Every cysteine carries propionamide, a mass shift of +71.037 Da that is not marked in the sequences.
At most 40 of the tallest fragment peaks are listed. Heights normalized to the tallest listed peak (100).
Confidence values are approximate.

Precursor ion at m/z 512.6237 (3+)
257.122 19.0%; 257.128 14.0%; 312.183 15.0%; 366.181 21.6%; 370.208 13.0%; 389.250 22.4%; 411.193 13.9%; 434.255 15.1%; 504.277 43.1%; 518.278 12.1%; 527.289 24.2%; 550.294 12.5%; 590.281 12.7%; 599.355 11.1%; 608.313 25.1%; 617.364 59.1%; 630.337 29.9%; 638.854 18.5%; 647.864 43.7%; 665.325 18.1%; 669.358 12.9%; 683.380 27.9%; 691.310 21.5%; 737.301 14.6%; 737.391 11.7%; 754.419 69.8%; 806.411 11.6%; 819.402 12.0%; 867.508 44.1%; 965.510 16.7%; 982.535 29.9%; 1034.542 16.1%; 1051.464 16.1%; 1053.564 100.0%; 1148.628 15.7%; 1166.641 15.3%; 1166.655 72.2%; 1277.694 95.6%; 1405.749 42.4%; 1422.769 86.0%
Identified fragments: y3 (389.250), y4 (504.277), y5 (617.364), y6 (754.419), y7 (867.508), y7++ (434.255), y8 (982.535), y9 (1053.564), y9++ (527.289), y10 (1166.655), y11++ (647.864), y12++ (683.380), y13 (1422.769), b4 (370.208), b7 (669.358), y5-H2O (599.355), y6-NH3 (737.391), y8-NH3 (965.510), y9-H2O++ (518.278), y10-H2O (1148.628), y11-NH3 (1277.694), y11-H2O++ (638.854), y13-NH3 (1405.749)
Rank 1: LGAQLADLHLDNKK
Posterior probability: 0.99
Close rivals: -
PTMs: none; Chemical formula: C67H114N20O21; Mass error: +1.6 ppm; Bonds covered: 11 of 13; Protein match: Ketosamine-3-kinase (FN3KRP, Q9HA64); Position in protein: 103-116; Protein's organism: Homo sapiens; Observed mass: 1534.849 Da

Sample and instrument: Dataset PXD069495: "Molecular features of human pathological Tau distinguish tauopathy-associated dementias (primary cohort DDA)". Sample origin: Homo sapiens. The sample: material: cerebral cortex; clinical group: chronic traumatic encephalopathy; extract: sarkosyl-insoluble fraction. Digestion enzyme: trypsin. Acquired on timsTOF Pro.